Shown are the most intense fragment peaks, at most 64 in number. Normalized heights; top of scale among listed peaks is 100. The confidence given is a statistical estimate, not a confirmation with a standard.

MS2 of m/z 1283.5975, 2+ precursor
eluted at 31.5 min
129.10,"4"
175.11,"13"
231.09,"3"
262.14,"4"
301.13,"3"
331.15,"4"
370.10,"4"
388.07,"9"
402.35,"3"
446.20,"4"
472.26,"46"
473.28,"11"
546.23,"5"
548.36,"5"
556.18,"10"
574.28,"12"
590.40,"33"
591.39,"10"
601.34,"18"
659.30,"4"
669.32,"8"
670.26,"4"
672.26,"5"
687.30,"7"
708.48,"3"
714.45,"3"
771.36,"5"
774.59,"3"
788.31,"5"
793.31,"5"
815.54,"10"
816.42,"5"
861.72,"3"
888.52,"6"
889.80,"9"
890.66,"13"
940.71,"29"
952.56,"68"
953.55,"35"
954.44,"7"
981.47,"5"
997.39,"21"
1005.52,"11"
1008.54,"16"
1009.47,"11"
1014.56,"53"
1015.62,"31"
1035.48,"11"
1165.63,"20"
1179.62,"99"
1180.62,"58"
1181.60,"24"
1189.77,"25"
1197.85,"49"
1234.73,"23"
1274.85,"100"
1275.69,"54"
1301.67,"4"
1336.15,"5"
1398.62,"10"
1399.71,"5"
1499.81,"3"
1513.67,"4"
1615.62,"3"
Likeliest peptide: GDQSWITKHDDSEDHTIEPLSR
Confidence: secure, 99%
PTMs: none | From protein: Zinc finger protein 185 (Zfp185, G5E8W8) | Protein positions: 37-58 | Taxon: Mus musculus | Precursor neutral mass: 2565.180 Da | Stretches of unproven order: G1-D2, K8-H9, D11-E13, P19-L20
Marked peaks:
  175.11 y1
  262.14 y2
  301.13 b3
  370.10 b4-H2O
  388.07 b4
  472.26 y4
  473.28 y4 isotope
  546.23 a5
  556.18 b5-H2O
  574.28 b5
  601.34 y5
  659.30 a6
  669.32 b6-H2O
  687.30 b6
  714.45 y6
  771.36 b7-NH3
  788.31 b7
  815.54 y7
  816.42 y7 isotope
  888.52 a8
  889.80 y15++
  940.71 y16++
  952.56 y8
  953.55 y8 isotope
  997.39 y17++
  1035.48 b9-H2O
  1197.85 y20++
  1274.85 precursor-H2O++
  1398.62 y12
  1399.71 y12 isotope
  1499.81 b13
  1513.67 y13

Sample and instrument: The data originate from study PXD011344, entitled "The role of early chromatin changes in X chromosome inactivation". Organism of origin: Mus musculus. Nuclear extracts, anti-FLAG M2 magnetic bead IP, on-bead trypsin/LysC digestion, C18 StageTip desalting; nano-LC on 50 cm C18 column, 100 min gradient, Orbitrap Fusion with HCD fragmentation and ion trap MS2; label-free quantification. Recorded for this sample: strain: TX1072 female embryonic stem cell line or derived clone; material: embryonic stem cell nuclear extract; extract: anti-FLAG immunoprecipitation, on-bead digest. Digestion was done with trypsin. Instrument: Orbitrap Fusion, HCD. The fragment scans are low resolution (about ±0.5 m/z).